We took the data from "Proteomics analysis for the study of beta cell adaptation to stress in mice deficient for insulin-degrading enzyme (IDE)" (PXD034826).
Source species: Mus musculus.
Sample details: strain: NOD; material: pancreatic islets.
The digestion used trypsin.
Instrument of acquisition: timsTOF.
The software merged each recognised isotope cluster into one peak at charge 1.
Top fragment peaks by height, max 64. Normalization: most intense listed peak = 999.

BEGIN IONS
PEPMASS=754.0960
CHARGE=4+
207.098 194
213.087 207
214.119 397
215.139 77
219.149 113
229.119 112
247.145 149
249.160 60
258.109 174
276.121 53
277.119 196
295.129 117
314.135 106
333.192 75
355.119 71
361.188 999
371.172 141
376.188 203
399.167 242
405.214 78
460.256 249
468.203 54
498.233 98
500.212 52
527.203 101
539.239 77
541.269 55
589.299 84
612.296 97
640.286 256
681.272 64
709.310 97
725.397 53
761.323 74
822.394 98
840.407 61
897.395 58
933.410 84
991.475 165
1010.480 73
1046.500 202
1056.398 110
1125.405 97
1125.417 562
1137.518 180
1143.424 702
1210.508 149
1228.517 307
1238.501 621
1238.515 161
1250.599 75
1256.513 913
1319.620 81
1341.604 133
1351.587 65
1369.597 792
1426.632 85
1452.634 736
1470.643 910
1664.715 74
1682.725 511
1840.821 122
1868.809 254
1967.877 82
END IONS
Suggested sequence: DGSFHHTC[Carbamidomethyl]GGSLITPDWVLTAGHC[Carbamidomethyl]ISTS
Estimated probability: 0.90
Elemental formula: C129H193N37O43S2; Monoisotopic mass: 3012.3494 Da; Precursor mass error: +1.8 ppm; Cleavages seen: 12 of 27; Observed mass: 3012.355 Da; Order not shown by the fragments: D1-H6, T7-G10, P15-D16, T20-A21, G22-S26, T27-S28
Annotation: 207.098: y2 | 213.087: internal PD | 215.139: internal IT | 276.121: y3-H2O | 314.135: internal TPD | 355.119: internal GHC[Carbamidomethyl] | 399.167: internal PDW | 468.203: internal GHC[Carbamidomethyl]I | 498.233: internal PDWV | 500.212: internal TPDW | 681.272: b6 | 761.323: y7 | 933.410: y9 | 1046.500: y10 | 1056.398: b10 | 1125.417: b11-H2O | 1143.424: b11 | 1228.517: a12 | 1238.501: b12-H2O | 1256.513: b12 | 1341.604: a13 | 1351.587: b13-H2O | 1369.597: b13 | 1452.634: b14-H2O | 1470.643: b14 | 1664.715: b16-H2O | 1682.725: b16 | 1840.821: a17 | 1868.809: b17 | 1967.877: b18